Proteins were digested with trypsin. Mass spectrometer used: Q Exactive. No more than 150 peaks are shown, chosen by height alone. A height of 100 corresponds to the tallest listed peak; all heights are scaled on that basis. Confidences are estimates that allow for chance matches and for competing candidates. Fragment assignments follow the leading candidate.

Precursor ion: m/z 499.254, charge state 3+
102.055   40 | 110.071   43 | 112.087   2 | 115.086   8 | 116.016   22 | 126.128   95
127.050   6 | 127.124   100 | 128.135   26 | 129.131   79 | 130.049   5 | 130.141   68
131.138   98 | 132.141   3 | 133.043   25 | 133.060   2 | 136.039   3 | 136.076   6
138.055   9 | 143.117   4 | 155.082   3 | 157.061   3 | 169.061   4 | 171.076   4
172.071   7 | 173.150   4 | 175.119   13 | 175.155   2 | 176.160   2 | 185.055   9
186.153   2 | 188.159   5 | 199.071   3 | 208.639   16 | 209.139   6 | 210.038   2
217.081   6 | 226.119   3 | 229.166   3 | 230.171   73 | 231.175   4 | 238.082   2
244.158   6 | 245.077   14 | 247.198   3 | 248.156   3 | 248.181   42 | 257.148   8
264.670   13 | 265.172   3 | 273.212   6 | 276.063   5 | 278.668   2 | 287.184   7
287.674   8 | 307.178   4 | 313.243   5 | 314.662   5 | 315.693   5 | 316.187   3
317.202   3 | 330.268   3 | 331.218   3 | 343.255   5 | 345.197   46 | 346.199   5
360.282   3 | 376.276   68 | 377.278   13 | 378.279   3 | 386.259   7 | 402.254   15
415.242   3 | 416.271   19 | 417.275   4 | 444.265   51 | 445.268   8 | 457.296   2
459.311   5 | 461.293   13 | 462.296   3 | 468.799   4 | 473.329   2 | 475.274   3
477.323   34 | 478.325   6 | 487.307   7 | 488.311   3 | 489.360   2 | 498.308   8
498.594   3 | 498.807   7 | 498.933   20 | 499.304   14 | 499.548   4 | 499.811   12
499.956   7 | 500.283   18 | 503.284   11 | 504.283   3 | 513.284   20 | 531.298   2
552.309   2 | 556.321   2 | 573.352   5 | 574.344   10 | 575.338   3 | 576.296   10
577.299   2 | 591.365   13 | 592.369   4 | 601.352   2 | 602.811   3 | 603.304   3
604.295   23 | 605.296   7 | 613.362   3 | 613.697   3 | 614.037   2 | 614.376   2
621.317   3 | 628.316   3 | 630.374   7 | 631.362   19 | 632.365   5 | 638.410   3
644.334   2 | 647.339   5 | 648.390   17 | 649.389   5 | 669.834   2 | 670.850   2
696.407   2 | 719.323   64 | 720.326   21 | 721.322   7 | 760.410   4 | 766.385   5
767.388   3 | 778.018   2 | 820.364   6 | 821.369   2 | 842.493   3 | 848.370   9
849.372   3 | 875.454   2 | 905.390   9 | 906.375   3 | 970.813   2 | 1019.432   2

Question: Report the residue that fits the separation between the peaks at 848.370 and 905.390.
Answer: That is a gap of 57.020, so it matches glycine (G) (residue mass 57.021).

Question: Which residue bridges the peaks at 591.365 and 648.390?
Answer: The match is glycine (G): gap 57.025, residue mass 57.021.

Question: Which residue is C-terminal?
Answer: K, lysine.

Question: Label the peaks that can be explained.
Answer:
376.276,y1+ +K(+229.16)
477.323,y2+ +T
591.365,y3+ +N
648.390,y4+ +G
345.197,b1+ +(+229.16)-D
444.265,b2+ +V
604.295,b3+ +C(+57.02)
719.323,b4+ +D
848.370,b5+ +E
905.390,b6+ +G
1019.432,b7+ +N
459.311,y2-H2O+
573.352,y3-H2O+
574.344,y3-NH3+
287.184,y3-H2O++
287.674,y3-NH3++
630.374,y4-H2O+
631.362,y4-NH3+
315.693,y4-H2O++
316.187,y4-NH3++
760.410,y5-NH3+
317.202,a1+
416.271,a2+
576.296,a3+
172.071,GN internal
217.081,DE-CO internal
245.077,DE internal
276.063,C(+57.02)D internal
102.055,Imm-E
133.043,Imm-C(cam)
230.171,whole tag
126.128,reporter ion
127.124,reporter ion
128.135,reporter ion
129.131,reporter ion
130.141,reporter ion
131.138,reporter ion
132.141,reporter ion 13C
231.175,whole tag 13C
346.199,b1+ 13C
377.278,y1+ 13C
378.279,y1+ 13C2
417.275,a2+ 13C
445.268,b2+ 13C
478.325,y2+ 13C
577.299,a3+ 13C
592.369,y3+ 13C
605.296,b3+ 13C
632.365,y4-NH3+ 13C
649.389,y4+ 13C
720.326,b4+ 13C
849.372,b5+ 13C

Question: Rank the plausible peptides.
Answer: (+229.16)-DVC(+57.02)DEGNTK(+229.16)
Match probability: 99%
Not ruled out: none